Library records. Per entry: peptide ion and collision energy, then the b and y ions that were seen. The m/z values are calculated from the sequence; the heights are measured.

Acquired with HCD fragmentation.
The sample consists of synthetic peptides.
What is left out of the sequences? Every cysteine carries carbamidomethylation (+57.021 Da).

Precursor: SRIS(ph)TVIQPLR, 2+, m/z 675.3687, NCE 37
(175.119, 100.0) = y1
(244.140, 28.0) = b2
(385.256, 37.0) = y3
(513.314, 10.0) = y4
(725.467, 29.0) = y6
(826.515, 38.0) = y7

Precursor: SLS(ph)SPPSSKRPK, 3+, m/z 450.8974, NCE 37
(147.113, 2.0) = y1
(201.123, 11.0) = b2
(244.166, 4.0) = y2
(351.716, 2.0) = y6^2+
(368.122, 1.0) = b3
(400.243, 30.0) = y7^2+
(448.769, 78.0) = y8^2+
(492.285, 4.0) = y9^2+
(528.362, 4.0) = y4
(615.394, 12.0) = y5
(702.426, 19.0) = y6
(799.478, 100.0) = y7
(896.531, 7.0) = y8

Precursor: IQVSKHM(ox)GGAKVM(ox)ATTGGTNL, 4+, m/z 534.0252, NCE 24
(132.102, 61.9) = y1
(242.150, 61.9) = b2
(246.145, 28.6) = y2
(341.218, 9.5) = b3
(420.723, 9.5) = b7^2+
(461.235, 42.8) = y5
(558.289, 19.0) = b16^3+
(577.296, 33.3) = b17^3+
(590.306, 42.8) = y12^2+
(596.303, 100.0) = b18^3+
(629.985, 57.1) = b19^3+
(647.327, 19.0) = y14^2+
(663.331, 4.8) = y7
(668.000, 47.6) = b20^3+
(735.881, 9.5) = b14^2+
(786.405, 9.5) = b15^2+
(836.929, 9.5) = b16^2+
(865.440, 4.8) = b17^2+
(881.403, 19.0) = y9
(893.951, 14.3) = b18^2+
(944.474, 14.3) = b19^2+

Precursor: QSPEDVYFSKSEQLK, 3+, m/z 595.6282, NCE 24
(147.113, 3.0) = y1
(216.098, 16.4) = b2
(410.232, 3.0) = y7^2+
(483.766, 7.5) = y8^2+
(565.298, 20.9) = y9^2+
(604.330, 6.0) = y5
(614.832, 17.9) = y10^2+
(672.346, 23.9) = y11^2+
(736.867, 17.9) = y12^2+
(785.393, 100.0) = y13^2+
(819.457, 4.5) = y7
(828.909, 9.0) = y14^2+
(966.525, 4.5) = y8

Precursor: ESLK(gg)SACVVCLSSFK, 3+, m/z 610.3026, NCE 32
(147.113, 9.0) = y1
(217.082, 4.0) = b2
(294.181, 10.0) = y2
(330.172, 4.0) = b5^2+
(371.184, 4.0) = y6^2+
(381.213, 16.0) = y3
(420.718, 3.0) = y7^2+
(468.245, 34.0) = y4
(550.267, 2.0) = y9^2+
(572.304, 5.0) = b4
(581.329, 30.0) = y5
(659.336, 2.0) = b5
(730.373, 5.0) = b6
(741.360, 100.0) = y6
(750.371, 4.0) = y12^2+
(840.428, 79.0) = y7
(890.404, 12.0) = b7
(939.497, 21.0) = y8
(989.472, 7.0) = b8
(1099.527, 7.0) = y9
(1170.565, 3.0) = y10
(1257.597, 6.0) = y11

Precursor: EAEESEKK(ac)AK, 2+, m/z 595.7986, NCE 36
(147.113, 18.0) = y1
(201.087, 44.0) = b2
(218.150, 12.0) = y2
(366.716, 21.0) = y6^2+
(388.255, 60.0) = y3
(495.759, 14.0) = y8^2+
(516.350, 45.0) = y4
(531.277, 18.0) = y9^2+
(645.393, 20.0) = y5
(732.425, 100.0) = y6
(861.468, 47.0) = y7
(990.510, 45.0) = y8

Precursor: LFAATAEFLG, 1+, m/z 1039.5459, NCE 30
(189.123, 7.0) = y2
(261.160, 72.0) = b2
(332.197, 100.0) = b3
(336.192, 9.0) = y3
(403.234, 38.0) = b4
(465.234, 2.0) = y4
(504.282, 31.0) = b5
(575.319, 31.0) = b6
(704.361, 62.0) = b7
(851.430, 15.0) = b8

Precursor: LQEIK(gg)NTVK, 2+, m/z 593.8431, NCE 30
(147.113, 20.0) = y1
(242.150, 42.0) = b2
(246.181, 8.0) = y2
(347.229, 4.0) = y3
(371.193, 20.0) = b3
(461.272, 13.0) = y4
(484.277, 4.0) = b4
(537.301, 14.0) = y8^2+
(703.410, 28.0) = y5
(816.494, 25.0) = y6
(945.536, 100.0) = y7
(1073.595, 6.0) = y8

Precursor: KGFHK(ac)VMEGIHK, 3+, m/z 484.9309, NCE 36
(147.113, 41.0) = y1
(284.172, 87.0) = y2
(320.682, 43.0) = b5^2+
(370.216, 21.0) = b6^2+
(397.256, 4.0) = y3
(454.277, 30.0) = y4
(470.251, 100.0) = b4
(528.768, 6.0) = b9^2+
(560.800, 19.0) = y9^2+
(583.320, 40.0) = y5
(640.357, 35.0) = b5
(662.845, 6.0) = y11^2+
(714.360, 55.0) = y6
(739.425, 17.0) = b6
(813.429, 35.0) = y7
(870.465, 4.0) = b7
(983.534, 16.0) = y8
(1056.530, 16.0) = b9

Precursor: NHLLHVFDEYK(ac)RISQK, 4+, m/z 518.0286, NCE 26
(147.113, 7.0) = y1
(252.109, 17.0) = b2
(308.172, 42.0) = b5^2+
(357.706, 18.0) = b6^2+
(362.203, 2.0) = y3
(365.193, 7.0) = b3
(401.251, 2.0) = y6^2+
(431.240, 3.0) = b7^2+
(452.570, 1.0) = y10^3+
(475.287, 2.0) = y4
(478.277, 13.0) = b4
(480.242, 1.0) = b11^3+
(482.782, 6.0) = y7^2+
(485.593, 9.0) = y11^3+
(488.754, 7.0) = b8^2+
(531.279, 14.0) = y12^3+
(532.276, 3.0) = b12^3+
(547.304, 13.0) = y8^2+
(553.275, 5.0) = b9^2+
(568.974, 9.0) = y13^3+
(569.970, 5.0) = b13^3+
(598.981, 7.0) = b14^3+
(604.817, 35.0) = y9^2+
(606.668, 35.0) = y14^3+
(615.336, 27.0) = b5
(631.389, 2.0) = y5
(641.667, 2.0) = b15^3+
(652.355, 9.0) = y15^3+
(678.351, 100.0) = y10^2+
(714.405, 3.0) = b6
(727.886, 33.0) = y11^2+
(796.415, 4.0) = y12^2+
(854.452, 2.0) = b13^2+
(897.968, 1.0) = b14^2+

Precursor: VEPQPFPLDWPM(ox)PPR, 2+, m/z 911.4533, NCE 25
(229.118, 2.0) = b2
(369.224, 2.0) = y3
(454.230, 4.0) = b4
(562.781, 4.0) = y9^2+
(613.313, 3.0) = y5
(684.842, 18.0) = y11^2+
(698.351, 3.0) = b6
(795.404, 3.0) = b7
(797.398, 100.0) = y13^2+
(799.392, 6.0) = y6
(861.919, 2.0) = y14^2+
(914.419, 2.0) = y7
(1124.556, 11.0) = y9
(1271.624, 1.0) = y10
(1368.677, 17.0) = y11

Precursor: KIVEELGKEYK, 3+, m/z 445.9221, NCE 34
(147.113, 37.3) = y1
(242.186, 7.8) = b2
(284.160, 3.9) = y4^2+
(310.176, 78.4) = y2
(312.671, 15.7) = y5^2+
(341.255, 9.8) = b3
(369.213, 19.6) = y6^2+
(433.735, 7.8) = y7^2+
(439.219, 29.4) = y3
(470.297, 17.7) = b4
(498.256, 15.7) = y8^2+
(513.795, 2.0) = b9^2+
(547.790, 29.4) = y9^2+
(567.314, 17.7) = y4
(595.327, 2.0) = b10^2+
(599.340, 23.5) = b5
(604.332, 13.7) = y10^2+
(624.335, 100.0) = y5
(712.424, 2.0) = b6
(737.419, 33.4) = y6
(769.445, 3.9) = b7
(866.462, 29.4) = y7
(995.504, 45.1) = y8
(1094.573, 9.8) = y9

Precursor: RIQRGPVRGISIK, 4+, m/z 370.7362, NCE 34
(147.113, 20.0) = y1
(260.197, 3.0) = y2
(270.192, 5.0) = b2
(277.680, 9.0) = b4^2+
(306.190, 7.0) = b5^2+
(321.870, 7.0) = b8^3+
(340.877, 13.0) = b9^3+
(347.229, 3.0) = y3
(378.572, 14.0) = b10^3+
(398.251, 100.0) = b3
(404.251, 5.0) = b7^2+
(407.583, 79.0) = b11^3+
(435.282, 3.0) = y8^2+
(441.945, 1.0) = y12^3+
(445.277, 9.0) = b12^3+
(463.793, 3.0) = y9^2+
(482.302, 1.0) = b8^2+
(510.812, 3.0) = b9^2+
(517.334, 1.0) = y5
(567.354, 8.0) = b10^2+
(610.870, 7.0) = b11^2+
(611.374, 4.0) = b5

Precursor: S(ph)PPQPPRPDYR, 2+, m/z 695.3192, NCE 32
(175.119, 6.0) = y1
(338.182, 100.0) = y2
(450.738, 7.0) = y7^2+
(514.767, 2.0) = y8^2+
(550.262, 3.0) = y4
(563.294, 12.0) = y9^2+
(611.820, 78.0) = y10^2+
(900.469, 9.0) = y7
(1028.527, 4.0) = y8
(1052.456, 4.0) = b9
(1125.580, 2.0) = y9